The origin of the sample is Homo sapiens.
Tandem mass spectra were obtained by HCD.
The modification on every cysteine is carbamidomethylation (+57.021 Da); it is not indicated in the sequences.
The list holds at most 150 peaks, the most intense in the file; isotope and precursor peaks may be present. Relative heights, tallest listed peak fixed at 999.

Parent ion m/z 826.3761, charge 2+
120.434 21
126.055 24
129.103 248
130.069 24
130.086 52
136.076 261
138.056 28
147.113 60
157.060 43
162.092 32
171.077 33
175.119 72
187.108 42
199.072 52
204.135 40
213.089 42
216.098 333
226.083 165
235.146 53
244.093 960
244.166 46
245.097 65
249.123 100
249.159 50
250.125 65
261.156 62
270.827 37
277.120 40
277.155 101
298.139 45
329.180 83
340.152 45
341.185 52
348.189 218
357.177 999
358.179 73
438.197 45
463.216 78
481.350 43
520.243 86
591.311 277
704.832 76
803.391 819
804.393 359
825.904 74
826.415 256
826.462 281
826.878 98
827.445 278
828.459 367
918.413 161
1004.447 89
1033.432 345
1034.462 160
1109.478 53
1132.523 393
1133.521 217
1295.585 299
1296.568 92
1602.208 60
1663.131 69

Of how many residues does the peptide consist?
It contains 15 residues.

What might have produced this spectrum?
NELYVDDPDKDSGGK, probability 99%

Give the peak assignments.
129.103 -> y1-H2O, 130.086 -> y1-NH3, 136.076 -> Imm-Y, 147.113 -> y1, 187.108 -> y2-NH3, 204.135 -> y2, 213.089 -> DP internal, 216.098 -> a2, 226.083 -> b2-H2O, 244.093 -> b2, 245.097 -> b2 13C, 249.159 -> LY-CO internal, 261.156 -> y3, 277.155 -> LY internal, 329.180 -> a3, 340.152 -> b3-NH3, 341.185 -> PDK internal, 348.189 -> y4, 357.177 -> b3, 358.179 -> b3 13C, 463.216 -> y5, 520.243 -> b4, 591.311 -> y6, 704.832 -> y13²⁺, 803.391 -> y8, 804.393 -> y8 13C, 918.413 -> y9, 1132.523 -> y11, 1133.521 -> y11 13C, 1295.585 -> y12

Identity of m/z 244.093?
The ion b2 accounts for m/z 244.093: the first 2 residues (NE), charge 1+.

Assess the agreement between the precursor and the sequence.
With a calculated m/z of 826.3759, the error comes to +0.2 ppm.